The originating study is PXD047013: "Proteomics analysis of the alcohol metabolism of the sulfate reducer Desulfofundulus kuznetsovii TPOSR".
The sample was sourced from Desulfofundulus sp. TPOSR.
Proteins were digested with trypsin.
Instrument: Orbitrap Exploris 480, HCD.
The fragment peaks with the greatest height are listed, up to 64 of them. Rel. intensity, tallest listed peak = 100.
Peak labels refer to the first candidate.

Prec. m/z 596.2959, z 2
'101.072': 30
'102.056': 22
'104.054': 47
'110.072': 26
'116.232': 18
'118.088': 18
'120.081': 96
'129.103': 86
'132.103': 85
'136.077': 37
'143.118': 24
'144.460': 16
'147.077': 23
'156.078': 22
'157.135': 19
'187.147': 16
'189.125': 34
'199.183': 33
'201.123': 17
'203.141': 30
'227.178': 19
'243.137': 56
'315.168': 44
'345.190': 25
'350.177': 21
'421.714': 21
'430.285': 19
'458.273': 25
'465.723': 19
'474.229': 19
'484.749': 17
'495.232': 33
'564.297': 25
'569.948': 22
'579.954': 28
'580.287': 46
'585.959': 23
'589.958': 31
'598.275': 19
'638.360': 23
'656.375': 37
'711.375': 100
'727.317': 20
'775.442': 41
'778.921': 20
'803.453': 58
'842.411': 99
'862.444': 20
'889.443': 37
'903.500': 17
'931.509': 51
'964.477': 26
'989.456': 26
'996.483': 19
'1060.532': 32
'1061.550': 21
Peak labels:
- 132.103: y1 +L
- 203.141: y2 +A
- 350.177: y3 +M(ox)
- 315.168: b3 +KAD
- 711.375: b7
- 842.411: b8 +M
- 421.714: b8++
- 989.456: b9 +M(ox)
- 495.232: b9++
- 580.287: b6-H2O
- 564.297: p-CH4SO++
- 102.056: Imm-E
- 104.054: Imm-M
Match: KADPGELMM(ox)AL
Estimated confidence: 99%
Mods: oxidation on M9; Calculated mass: 1190.5675 Da; Matched intensity: 32%; Bond coverage: 5 of 10; Measured neutral mass: 1190.577 Da; Cleavage: one end was not made by the enzyme